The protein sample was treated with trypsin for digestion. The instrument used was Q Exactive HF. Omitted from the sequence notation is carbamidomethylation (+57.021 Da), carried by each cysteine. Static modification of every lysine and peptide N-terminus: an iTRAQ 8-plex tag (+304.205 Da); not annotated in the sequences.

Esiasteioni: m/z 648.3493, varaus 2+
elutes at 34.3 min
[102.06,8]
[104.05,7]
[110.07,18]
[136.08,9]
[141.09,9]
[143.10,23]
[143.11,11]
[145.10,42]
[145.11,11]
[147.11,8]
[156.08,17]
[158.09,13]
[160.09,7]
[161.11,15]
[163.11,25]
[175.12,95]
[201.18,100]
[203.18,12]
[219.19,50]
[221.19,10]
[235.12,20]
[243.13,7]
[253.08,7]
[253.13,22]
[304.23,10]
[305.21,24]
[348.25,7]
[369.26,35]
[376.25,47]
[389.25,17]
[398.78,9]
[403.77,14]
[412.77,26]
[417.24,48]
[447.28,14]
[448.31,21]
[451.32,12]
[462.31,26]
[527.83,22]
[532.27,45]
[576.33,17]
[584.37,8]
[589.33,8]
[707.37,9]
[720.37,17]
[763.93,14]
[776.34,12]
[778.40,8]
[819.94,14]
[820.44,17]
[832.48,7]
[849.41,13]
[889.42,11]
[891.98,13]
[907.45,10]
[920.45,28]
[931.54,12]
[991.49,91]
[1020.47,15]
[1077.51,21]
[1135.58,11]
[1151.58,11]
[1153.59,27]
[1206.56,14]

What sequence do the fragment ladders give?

The neutral mass is 1294.684 Da for the 2+ precursor at m/z 648.3493.

The y series goes from the C-terminus, and its starting value is water plus a proton (19.018):
y1 175.12: +156.10 = R
y3 389.25: +214.13 = maybe L/I + T; order not shown
y5 589.33: +200.08 = maybe A + E; order not shown
y6 720.37: +131.04 = M
y7 849.41: +129.04 = E
y8 920.45: +71.04 = A
Difference between MH+ and the last y ion: 375.24 = A with the terminal +304.21

Take a proton (1.007) as the start and read the b series from the N-terminus:
b1 376.25: +375.24 = A with the terminal +304.21
b2 447.28: +71.03 = A
b3 576.33: +129.05 = E
b4 707.37: +131.04 = M
b5 778.40: +71.03 = A
b6 907.45: +129.05 = E
From: last b ion; to: whole peptide (MH+ - H2O); difference: 370.23 = a gap (residues unknown)

Reading, N- to C-terminus: AAEMAE{214.13}R (unresolved stretches are given as masses).

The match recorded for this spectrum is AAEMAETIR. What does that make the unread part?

- TI: calculated 214.132, observed 214.13
Its calculated mass is 1294.686 Da, and the precursor gives 1294.684.

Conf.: confident, 99%
Interpreted peaks:
| m/z | ion |
|---|---|
| 175.12 | y1 |
| 389.25 | y3 |
| 589.33 | y5 |
| 720.37 | y6 |
| 849.41 | y7 |
| 920.45 | y8 |
| 376.25 | b1 |
| 447.28 | b2 |
| 576.33 | b3 |
| 707.37 | b4 |
| 778.40 | b5 |
| 907.45 | b6 |
| 158.09 | y1-NH3 |
| 348.25 | a1 |
| 102.06 | Imm-E |
| 104.05 | Imm-M |
| 305.21 | whole tag |